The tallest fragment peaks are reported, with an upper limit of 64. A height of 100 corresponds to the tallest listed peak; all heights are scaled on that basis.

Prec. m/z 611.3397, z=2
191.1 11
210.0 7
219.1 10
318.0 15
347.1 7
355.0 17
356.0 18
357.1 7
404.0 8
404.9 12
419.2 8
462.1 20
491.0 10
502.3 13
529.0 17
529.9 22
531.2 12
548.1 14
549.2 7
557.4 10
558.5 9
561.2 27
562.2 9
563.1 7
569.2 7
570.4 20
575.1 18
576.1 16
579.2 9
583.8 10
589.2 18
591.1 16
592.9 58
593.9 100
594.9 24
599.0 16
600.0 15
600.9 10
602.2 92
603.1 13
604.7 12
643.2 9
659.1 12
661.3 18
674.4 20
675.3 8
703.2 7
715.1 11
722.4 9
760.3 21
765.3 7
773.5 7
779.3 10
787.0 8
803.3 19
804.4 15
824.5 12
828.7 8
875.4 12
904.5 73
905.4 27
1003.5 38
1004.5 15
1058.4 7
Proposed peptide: AFVTELVDSLK
Assignment confidence: 0.99
Not ruled out: none close
Mods: none
Calculated monoisotopic mass: 1220.6653 Da
Residues the ladder does not order: A1-F2, S9-K11
Peak identities: 347.1: y3; 462.1: y4; 561.2: y5; 674.4: y6; 803.3: y7; 904.5: y8; 1003.5: y9; 502.3: y9^2; 219.1: b2; 318.0: b3; 419.2: b4; 548.1: b5; 661.3: b6; 760.3: b7; 875.4: b8; 643.2: b6-H2O; 1058.4: b10-NH3; 191.1: a2; 602.2: precursor-H2O^2; 562.2: y5 iso1; 675.3: y6 iso1; 905.4: y8 iso1; 1004.5: y9 iso1

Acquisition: Only two runs are present: one labelled as a control and one labelled 'PDSSalt', probably a salt treatment or a different sample type. Cleaved with trypsin. Ions fragmented via CID. Fragments were measured at unit resolution, so match them within 0.5 m/z.